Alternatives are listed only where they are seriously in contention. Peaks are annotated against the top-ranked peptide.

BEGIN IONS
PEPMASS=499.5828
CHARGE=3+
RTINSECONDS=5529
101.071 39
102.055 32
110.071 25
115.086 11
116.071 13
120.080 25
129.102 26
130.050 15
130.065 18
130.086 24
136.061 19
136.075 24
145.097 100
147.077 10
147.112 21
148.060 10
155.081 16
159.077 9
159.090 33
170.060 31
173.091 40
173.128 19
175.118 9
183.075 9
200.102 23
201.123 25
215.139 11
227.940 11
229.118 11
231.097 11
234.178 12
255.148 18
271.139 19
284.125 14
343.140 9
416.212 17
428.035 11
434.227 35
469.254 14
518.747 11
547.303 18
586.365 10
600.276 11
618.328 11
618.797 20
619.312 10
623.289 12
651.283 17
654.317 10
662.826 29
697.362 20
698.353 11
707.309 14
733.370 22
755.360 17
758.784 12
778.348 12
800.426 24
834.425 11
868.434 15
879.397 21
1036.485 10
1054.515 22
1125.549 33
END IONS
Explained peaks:
  147.112 y1
  434.227 y4
  547.303 y5
  755.360 y7
  868.434 y8
  1054.515 y9
  1125.549 y10
  662.826 y12 2+
  698.353 y13 2+
  173.091 b2
  879.397 b8
  129.102 y1-H2O
  130.086 y1-NH3
  416.212 y4-H2O
  518.747 y9-H2O 2+
  618.797 y11-NH3 2+
  654.317 y12-NH3 2+
  155.081 b2-H2O
  145.097 a2
  159.077 int GT
  200.102 int AQ
  231.097 int TE
  271.139 int AAQ
  101.071 imm Q
  102.055 imm E
  159.090 imm W
First choice: TAAQAWLDALGTEK + a sodium ion in place of a proton (+21.982 Da) (site open) (prob. 0.90)
Taxon: Blautia producta

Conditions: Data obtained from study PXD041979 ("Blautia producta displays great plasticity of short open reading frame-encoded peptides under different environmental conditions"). The biological material was derived from Blautia producta ATCC 27340 = DSM 2950. Conditions of this sample: strain: DSM 2950; genome: CP039126; material: cells; time: exponential phase; medium: YCFA; extract: low-molecular-weight fraction, basic depletion (ACN/TEAB). Proteins were cut into peptides with trypsin. Tandem mass spectra were obtained by HCD.